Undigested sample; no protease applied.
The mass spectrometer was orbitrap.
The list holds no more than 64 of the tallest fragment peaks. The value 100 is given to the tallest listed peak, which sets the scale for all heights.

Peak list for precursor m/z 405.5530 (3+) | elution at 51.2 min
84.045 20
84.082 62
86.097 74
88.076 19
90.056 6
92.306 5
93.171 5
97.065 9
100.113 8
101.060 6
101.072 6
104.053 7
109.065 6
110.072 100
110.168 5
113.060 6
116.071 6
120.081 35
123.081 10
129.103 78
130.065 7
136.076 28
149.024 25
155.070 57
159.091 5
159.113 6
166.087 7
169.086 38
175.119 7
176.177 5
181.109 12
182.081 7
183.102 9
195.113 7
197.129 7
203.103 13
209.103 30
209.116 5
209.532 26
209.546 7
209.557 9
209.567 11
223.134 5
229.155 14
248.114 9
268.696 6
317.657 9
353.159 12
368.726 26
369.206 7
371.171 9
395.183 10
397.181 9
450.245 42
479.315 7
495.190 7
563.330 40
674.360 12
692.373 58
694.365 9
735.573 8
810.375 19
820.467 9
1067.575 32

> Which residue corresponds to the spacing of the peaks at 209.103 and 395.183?
They sit 186.080 apart, and that matches tryptophan (W) (residue mass 186.079).

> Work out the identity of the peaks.
166.087 y1 +F
450.245 y3 +QR
563.330 y4 +I
692.373 y5 +E
820.467 y6 +K
209.103 b2 +HA
395.183 b3 +W
674.360 y5-H2O
317.657 b5-H2O²⁺
181.109 a2
84.045 immonium E-H2O
84.082 immonium K-NH3
86.097 immonium L/I
101.072 immonium Q
110.072 immonium H
120.081 immonium F
159.091 immonium W

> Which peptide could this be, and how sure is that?
HAWKEIQRF
Reliability: 99%

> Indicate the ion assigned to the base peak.
At m/z 110.072 the ion is immonium H, which denotes the immonium ion of histidine.

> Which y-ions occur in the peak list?
y1, y3, y4, y5 and y6.